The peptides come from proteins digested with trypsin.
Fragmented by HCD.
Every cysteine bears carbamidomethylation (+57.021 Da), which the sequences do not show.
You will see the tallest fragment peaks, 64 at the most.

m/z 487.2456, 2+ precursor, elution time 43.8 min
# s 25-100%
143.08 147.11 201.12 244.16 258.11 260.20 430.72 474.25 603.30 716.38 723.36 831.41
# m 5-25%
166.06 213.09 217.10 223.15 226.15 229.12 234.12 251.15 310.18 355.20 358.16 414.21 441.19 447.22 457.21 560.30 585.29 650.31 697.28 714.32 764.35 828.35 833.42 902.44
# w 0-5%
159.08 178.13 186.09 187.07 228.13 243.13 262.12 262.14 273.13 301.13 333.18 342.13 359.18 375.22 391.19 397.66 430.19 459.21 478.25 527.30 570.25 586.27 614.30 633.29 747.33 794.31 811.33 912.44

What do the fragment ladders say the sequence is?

For precursor m/z 487.2456 and charge 2+: neutral mass 972.477 Da.

In the y series, reading runs from the C-terminus and begins at water plus a proton (19.018):
y1 147.11: +128.09 = K
y2 244.16: +97.05 = P
y4 474.25: +230.09 = a gap (could be E + T, or M + V, in either order)
y5 603.30: +129.05 = E
y6 716.38: +113.08 = L/I
y7 831.41: +115.03 = D
y8 902.44: +71.03 = A
From the last y ion up to MH+: 71.04 = A

From a start of one proton (1.007), the b ions read from the N-terminal end:
b2 143.08: +142.07 = possibly A + A
b3 258.11: +115.03 = D

So far the sequence reads AADLE[230.09]PK, with masses in place of the unread parts. Each L may be isoleucine.

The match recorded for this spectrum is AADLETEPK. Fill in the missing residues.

230.09 = TE (calculated 230.090)
Whole peptide: calculated 972.476 Da, measured 972.477.

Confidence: 99%
Fragment annotation: 244.16 y2 | 831.41 y7 | 258.11 b3 | 143.08 b2 | 603.30 y5 | 716.38 y6 | 474.25 y4 | 147.11 y1 | 355.20 y3-H2O | 229.12 y4-NH3 2+ | 902.44 y8 | 226.15 y2-H2O | 585.29 y5-H2O | 358.16 internal DLE | 586.27 y5-NH3 | 243.13 internal LE | 459.21 internal DLET | 159.08 internal AD-CO | 187.07 internal AD
Probably mixed in: IHYLNADK (2+), giving 251.15 b2 | 262.14 y2 | 333.18 y3 | 414.21 b3 | 447.22 y4 | 527.30 b4 | 560.30 y5 | 723.36 y6